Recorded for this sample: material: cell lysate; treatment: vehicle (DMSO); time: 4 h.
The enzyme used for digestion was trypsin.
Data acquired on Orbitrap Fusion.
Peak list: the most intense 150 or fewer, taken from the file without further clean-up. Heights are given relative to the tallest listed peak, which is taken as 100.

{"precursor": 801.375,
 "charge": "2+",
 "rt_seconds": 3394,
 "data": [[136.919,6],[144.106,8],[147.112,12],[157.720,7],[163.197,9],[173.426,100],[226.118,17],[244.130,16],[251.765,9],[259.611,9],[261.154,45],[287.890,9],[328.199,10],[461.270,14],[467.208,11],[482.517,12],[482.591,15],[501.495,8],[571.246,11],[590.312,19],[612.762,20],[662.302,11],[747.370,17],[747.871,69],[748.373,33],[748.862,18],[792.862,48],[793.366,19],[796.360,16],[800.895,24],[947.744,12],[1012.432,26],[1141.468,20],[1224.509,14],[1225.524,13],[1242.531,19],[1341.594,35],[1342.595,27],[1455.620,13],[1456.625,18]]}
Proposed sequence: REYFAETDETVNK
Estimated probability: 0.99
Molecular formula: C69H104N18O26
Monoisotopic mass: 1600.7369 Da
Intensity explained: 49%
Cleavages seen: 6 of 12
Observed mass: 1600.735 Da
Stretches of unproven order: R1-E6, T7-D8
Fragment matches: y1 147.112, y2 261.154, y4 461.270, y5 590.312, b6 796.360, b8 1012.432, b9 1141.468, b9 2+ 571.246, b10 1242.531, b11 1341.594, b12 1455.620, y2-NH3 244.130, b10-H2O 1224.509, b10-H2O 2+ 612.762, b11-H2O 2+ 662.302, prec-NH3 2+ 792.862, prec-NH3 2+ isotope 793.366, b11 isotope 1342.595, b12 isotope 1456.625